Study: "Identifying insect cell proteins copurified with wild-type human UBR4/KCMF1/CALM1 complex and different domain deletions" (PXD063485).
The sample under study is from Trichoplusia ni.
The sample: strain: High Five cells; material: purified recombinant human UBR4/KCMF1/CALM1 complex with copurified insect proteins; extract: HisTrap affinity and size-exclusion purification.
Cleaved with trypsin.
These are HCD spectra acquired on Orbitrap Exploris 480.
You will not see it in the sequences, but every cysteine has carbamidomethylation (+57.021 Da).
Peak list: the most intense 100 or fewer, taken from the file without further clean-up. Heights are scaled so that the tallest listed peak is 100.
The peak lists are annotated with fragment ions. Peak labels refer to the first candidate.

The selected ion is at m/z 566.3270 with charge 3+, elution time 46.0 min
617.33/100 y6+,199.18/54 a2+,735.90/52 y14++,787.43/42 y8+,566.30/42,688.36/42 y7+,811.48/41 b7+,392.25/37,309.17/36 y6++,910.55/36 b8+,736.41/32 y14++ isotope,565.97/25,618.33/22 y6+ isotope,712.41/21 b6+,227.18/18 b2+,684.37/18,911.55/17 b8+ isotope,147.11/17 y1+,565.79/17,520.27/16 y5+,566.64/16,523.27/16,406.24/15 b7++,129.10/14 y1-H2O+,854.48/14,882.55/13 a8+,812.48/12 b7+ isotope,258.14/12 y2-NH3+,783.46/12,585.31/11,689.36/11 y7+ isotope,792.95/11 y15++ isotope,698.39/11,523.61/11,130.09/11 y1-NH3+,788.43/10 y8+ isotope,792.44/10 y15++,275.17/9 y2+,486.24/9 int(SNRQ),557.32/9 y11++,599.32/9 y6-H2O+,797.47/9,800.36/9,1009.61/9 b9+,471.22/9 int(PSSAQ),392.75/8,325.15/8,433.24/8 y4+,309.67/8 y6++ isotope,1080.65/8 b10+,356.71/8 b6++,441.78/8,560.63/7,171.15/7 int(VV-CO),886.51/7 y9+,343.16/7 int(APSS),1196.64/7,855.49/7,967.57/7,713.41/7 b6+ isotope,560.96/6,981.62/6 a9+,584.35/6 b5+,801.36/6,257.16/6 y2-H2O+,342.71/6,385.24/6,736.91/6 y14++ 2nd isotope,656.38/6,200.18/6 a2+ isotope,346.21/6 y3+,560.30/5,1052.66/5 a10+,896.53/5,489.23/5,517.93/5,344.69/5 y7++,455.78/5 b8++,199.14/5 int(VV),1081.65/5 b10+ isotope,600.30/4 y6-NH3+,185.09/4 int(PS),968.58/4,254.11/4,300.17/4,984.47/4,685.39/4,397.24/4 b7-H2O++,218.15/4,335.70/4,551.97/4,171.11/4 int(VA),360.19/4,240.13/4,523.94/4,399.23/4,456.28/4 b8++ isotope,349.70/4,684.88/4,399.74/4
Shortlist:
1. LLSNRQVVVAPSSAQK (99%)
Formula: C73H129N23O23 | Calculated monoisotopic mass: 1695.9632 Da | Error: -2.4 ppm | Cleavages seen: 13 of 15 | Protein: BRCA2-interacting transcriptional repressor EMSY (LOC113493186, A0A7E5VEX5) | Organism: Trichoplusia ni | Precursor neutral mass: 1695.959 Da | Order not fixed by the main ion series: S3-R5